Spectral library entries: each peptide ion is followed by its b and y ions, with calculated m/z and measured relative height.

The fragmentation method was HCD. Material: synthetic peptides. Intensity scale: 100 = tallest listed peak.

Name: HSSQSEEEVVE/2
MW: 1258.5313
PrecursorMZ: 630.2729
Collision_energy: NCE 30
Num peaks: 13
148.060 36 y1
247.129 61 y2
312.130 2 b3
393.157 12 b7^2+
440.189 6 b4
457.678 29 b8^2+
507.212 5 b9^2+
527.221 2 b5
656.263 17 b6
785.306 25 b7
914.349 100 b8
1013.417 89 b9
1112.485 14 b10

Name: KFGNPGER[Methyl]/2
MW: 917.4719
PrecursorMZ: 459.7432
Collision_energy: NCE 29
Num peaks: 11
189.135 18 y1
236.629 2 y4^2+
276.171 8 b2
333.192 4 b3
375.199 1 y3
447.235 4 b4
472.251 48 y4
586.294 7 y5
643.316 84 y6
730.352 6 b7
790.384 100 y7

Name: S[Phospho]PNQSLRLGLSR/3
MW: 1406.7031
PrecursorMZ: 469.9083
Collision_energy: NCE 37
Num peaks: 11
175.119 51 y1
262.151 11 y2
351.224 8 y6^2+
375.235 6 y3
407.767 17 y7^2+
432.257 30 y4
451.283 35 y8^2+
515.312 100 y9^2+
545.341 27 y5
572.333 69 y10^2+
620.860 33 y11^2+

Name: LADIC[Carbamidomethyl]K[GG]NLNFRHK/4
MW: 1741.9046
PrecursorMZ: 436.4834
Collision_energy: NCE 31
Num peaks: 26
147.113 15 y1
185.128 20 b2
272.161 2 y6^3+
284.172 9 y2
300.155 15 b3
351.196 3 y5^2+
407.738 6 y6^2+
413.239 4 b4
440.273 8 y3
444.231 6 y9^3+
464.759 15 y7^2+
481.926 10 y10^3+
520.268 7 y11^3+
521.771 2 b8^2+
543.947 6 y12^3+
578.793 2 b9^2+
585.828 24 y8^2+
587.341 12 y4
665.844 100 y9^2+
701.384 23 y5
722.385 32 y10^2+
779.899 19 y11^2+
814.468 8 y6
928.511 13 y7
1042.535 2 b8
1170.649 2 y8

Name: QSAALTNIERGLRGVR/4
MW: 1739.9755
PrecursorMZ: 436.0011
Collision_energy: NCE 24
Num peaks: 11
175.119 1 y1
216.098 3 b2
271.844 3 y7^3+
390.567 4 y10^3+
407.262 3 y7^2+
424.249 80 y11^3+
461.944 100 y12^3+
485.623 72 y13^3+
509.302 59 y14^3+
538.313 29 y15^3+
635.871 1 y11^2+